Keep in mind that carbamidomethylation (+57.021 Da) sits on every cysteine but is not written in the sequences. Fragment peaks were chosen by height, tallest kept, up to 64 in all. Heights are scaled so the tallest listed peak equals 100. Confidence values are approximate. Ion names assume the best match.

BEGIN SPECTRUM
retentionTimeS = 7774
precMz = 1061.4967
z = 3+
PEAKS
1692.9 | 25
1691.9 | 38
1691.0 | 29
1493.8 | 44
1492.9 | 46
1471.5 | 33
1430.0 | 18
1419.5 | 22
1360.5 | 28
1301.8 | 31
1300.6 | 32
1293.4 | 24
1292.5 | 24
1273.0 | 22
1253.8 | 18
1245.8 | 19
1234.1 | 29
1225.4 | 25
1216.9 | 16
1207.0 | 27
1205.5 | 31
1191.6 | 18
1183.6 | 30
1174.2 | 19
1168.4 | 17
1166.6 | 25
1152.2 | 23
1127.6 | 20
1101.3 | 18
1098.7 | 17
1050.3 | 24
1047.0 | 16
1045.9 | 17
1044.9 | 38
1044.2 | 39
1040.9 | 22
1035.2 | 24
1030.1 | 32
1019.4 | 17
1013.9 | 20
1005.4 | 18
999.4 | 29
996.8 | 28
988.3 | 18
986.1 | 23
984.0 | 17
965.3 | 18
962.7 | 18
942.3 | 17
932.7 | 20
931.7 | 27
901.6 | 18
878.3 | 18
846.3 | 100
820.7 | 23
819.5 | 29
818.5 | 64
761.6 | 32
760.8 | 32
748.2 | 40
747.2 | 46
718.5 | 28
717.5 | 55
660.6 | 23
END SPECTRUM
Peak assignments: b16++ (846.3), y8 (818.5), y7 (717.5), y14++ (747.2), y14 (1492.9), y14 isotope (1493.8), b16 isotope (1691.9), b13 (1300.6), b16 (1691.0), y8 isotope (819.5), b19++ (996.8), y7 isotope (718.5), y9 (931.7), y6 (660.6), y9 isotope (932.7), b22-H2O++ (1174.2), y26++ or b14 (1430.0), y11 (1191.6), y17++ (942.3)
Best hit: GIPGGQM(+15.99)ANTEEVENFPGFEMITGPDLSTK, 90%
Modified residues: oxidation on M7 | Molecular formula: C137H212N34O49S2 | Explained intensity: 39% | Bonds covered: 7 of 29 | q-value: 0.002 | From protein: Thioredoxin reductase (trxB, P66010) | Location: 37-66 | Observed mass: 3181.468 Da | Residues the ladder does not order: G1-V13, E14-F16, P17-F19, E20-M21, P25-K30

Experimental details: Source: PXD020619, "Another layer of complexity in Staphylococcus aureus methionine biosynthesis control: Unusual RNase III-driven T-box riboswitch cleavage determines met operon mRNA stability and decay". Origin (species): Staphylococcus aureus subsp. aureus str. Newman. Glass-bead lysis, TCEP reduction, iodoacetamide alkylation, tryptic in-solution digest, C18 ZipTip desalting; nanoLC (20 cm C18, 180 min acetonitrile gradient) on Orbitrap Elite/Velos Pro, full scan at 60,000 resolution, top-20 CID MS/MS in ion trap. Recorded for this sample: strain: Newman; material: cells; medium: chemically defined medium without methionine; treatment: methionine addition after methionine deprivation; dose: 10 mM methionine; time: 60 min after methionine addition; method: Orbitrap Elite, label-free. Digestion protease: trypsin. The data were collected using CID fragmentation. Fragment masses are of low resolution, good to about 0.5 m/z.